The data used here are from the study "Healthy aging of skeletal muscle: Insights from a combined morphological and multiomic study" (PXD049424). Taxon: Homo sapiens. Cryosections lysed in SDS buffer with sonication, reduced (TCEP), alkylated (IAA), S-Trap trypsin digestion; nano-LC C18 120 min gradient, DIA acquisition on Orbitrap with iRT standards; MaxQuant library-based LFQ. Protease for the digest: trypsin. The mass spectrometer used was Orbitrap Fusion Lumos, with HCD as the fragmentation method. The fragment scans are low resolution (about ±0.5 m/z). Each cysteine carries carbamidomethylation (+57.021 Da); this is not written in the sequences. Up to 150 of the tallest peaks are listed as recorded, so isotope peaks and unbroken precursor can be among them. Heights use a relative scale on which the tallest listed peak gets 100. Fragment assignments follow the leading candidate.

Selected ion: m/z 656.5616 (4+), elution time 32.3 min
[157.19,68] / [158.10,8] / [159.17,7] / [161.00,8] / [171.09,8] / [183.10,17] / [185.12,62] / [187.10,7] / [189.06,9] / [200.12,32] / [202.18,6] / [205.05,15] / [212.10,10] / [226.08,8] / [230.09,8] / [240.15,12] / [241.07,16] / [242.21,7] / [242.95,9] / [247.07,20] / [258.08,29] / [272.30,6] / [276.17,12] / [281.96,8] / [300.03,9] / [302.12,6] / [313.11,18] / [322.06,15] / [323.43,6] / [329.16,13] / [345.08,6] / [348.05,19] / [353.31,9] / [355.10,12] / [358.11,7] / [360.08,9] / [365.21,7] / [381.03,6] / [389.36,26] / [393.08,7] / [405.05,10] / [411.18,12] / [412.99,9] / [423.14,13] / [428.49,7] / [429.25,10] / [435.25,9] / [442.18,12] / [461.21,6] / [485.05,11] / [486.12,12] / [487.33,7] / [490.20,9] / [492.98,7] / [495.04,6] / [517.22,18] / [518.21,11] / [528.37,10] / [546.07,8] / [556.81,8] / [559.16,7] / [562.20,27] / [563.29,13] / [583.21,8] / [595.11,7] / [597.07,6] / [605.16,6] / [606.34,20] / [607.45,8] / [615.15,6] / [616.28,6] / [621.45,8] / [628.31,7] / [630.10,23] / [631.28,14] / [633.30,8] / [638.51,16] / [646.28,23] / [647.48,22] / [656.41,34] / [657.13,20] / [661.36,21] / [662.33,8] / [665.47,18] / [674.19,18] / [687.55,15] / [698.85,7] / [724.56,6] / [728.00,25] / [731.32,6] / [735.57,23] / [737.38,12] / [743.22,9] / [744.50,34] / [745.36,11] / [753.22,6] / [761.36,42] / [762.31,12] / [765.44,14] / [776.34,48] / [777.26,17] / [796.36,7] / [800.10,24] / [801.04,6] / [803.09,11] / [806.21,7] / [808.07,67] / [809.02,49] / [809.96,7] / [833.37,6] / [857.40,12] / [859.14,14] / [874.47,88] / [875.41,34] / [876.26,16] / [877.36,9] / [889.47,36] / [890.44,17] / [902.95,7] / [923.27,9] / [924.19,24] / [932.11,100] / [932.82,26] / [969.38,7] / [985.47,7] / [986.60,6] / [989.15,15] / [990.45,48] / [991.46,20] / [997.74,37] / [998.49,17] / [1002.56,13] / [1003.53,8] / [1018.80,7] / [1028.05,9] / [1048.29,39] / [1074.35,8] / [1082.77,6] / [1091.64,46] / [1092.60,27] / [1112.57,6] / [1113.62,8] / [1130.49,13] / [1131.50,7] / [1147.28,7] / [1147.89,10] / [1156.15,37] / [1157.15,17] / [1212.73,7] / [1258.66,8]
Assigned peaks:
a2: 157.19
b2: 185.12
y2: 276.17
b3: 313.11
y3: 389.36
b4: 442.18
y4: 517.22
y5-H2O: 628.31
y5: 646.28
y11^2+: 687.55
y12^2+: 744.50
y6 or b7: 761.36
y7: 874.47
y15^2+ or b16^2+: 932.11
y8-NH3: 985.47
y16^2+: 997.74
y8: 1002.56
y8 isotope: 1003.53
y17^2+: 1048.29
y18^2+: 1091.64
y9-H2O: 1112.57
y9-NH3: 1113.62
y9: 1130.49
y9 isotope: 1131.50
y19^2+: 1156.15
y10: 1258.66
Sequences that fit:
1. LAQESTMDMENDKQQLDEKLEK - 0.99
Modified residues: none | Chemical formula: C107H179N29O43S2 | Calculated mass: 2622.2153 Da | Precursor mass error: +0.8 ppm | Explained intensity: 31% | Bonds covered: 15 of 21 | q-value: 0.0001 | From protein: Myosin-8 (MYH8, P13535) | Location: 1064-1085